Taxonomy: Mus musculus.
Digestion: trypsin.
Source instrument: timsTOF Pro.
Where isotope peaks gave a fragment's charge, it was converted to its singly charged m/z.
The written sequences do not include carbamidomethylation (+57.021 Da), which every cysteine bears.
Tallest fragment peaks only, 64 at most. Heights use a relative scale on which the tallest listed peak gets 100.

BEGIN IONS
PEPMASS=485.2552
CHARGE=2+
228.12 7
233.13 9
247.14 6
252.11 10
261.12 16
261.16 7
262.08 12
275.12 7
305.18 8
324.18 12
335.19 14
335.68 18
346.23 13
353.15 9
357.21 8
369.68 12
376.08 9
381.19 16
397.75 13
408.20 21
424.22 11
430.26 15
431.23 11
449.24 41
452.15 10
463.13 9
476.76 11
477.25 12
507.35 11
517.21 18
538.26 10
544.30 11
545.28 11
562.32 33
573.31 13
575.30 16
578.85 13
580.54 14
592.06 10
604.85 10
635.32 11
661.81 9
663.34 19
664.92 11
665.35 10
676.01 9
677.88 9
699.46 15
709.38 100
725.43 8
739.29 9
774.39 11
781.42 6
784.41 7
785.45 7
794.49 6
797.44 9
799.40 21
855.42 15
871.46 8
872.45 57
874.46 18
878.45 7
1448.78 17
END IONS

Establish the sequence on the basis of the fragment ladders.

The precursor at m/z 485.2552, charge 2+, has a neutral mass of 968.496 Da.

y series, C-terminal end first, starting from the mass of water plus a proton (19.018):
y ion 335.19: +316.17 = a gap that this step does not resolve
y ion 449.24: +114.05 = N
y ion 562.32: +113.08 = L/I
y ion 709.38: +147.06 = F
y ion 872.45: +163.07 = Y
Intact peptide (MH+) less the final y ion: 97.05 = P

Reading from the N-terminal end, the b series starts at a proton (1.007):
b2 261.12: +260.11 = possibly L/I + M(+15.99), or P + Y
b ion 635.32: +374.20 = a gap that this step does not resolve
Gap between the last b ion and the whole peptide (MH+, less water): 316.17 = a gap that this step does not resolve

These singly charged ions give only part of the sequence: PYFLN<gap 316.17>. Each L may be isoleucine.

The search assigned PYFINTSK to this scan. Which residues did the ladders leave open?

TSK weighs 316.175, for the gap of 316.17.
Whole peptide: calculated 968.497 Da, measured 968.496.

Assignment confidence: very strong
Assignments:
mz,ion
709.38,y6
872.45,y7
449.24,y4
562.32,y5
261.12,b2
855.42,y7-NH3
335.19,y3
635.32,b5
431.23,y4-H2O
545.28,y5-NH3
544.30,y5-H2O
424.22,internal-YFI
233.13,a2